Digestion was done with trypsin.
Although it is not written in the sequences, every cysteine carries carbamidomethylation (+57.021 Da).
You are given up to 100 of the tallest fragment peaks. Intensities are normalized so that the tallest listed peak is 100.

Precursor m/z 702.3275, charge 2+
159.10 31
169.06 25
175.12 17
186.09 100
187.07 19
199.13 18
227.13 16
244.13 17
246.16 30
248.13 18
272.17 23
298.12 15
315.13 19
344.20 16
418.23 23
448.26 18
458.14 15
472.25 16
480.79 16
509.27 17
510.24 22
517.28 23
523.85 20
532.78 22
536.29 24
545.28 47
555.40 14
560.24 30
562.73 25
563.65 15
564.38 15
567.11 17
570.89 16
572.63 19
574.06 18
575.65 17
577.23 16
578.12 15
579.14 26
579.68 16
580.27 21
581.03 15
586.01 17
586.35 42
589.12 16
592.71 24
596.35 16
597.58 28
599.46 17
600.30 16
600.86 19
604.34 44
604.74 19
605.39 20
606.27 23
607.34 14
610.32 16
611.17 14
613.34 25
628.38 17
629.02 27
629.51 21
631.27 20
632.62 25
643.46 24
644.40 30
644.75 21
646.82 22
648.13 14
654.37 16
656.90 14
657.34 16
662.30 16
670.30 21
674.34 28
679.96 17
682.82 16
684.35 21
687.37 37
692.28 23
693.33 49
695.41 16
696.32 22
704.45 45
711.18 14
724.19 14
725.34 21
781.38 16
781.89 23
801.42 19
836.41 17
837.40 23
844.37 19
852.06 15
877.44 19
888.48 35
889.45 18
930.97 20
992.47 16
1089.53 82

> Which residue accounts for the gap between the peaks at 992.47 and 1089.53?
The gap equals 97.06 and corresponds to proline (P), which has a residue mass of 97.05.

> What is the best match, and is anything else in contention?
GQEPDSWSVGDVK [firm]

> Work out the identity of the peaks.
186.09 b2; 1089.53 y10; 693.33 prec-H2O++; 604.34 y6; 169.06 b2-NH3; 418.23 y4; 877.44 y8; 315.13 b3; 992.47 y9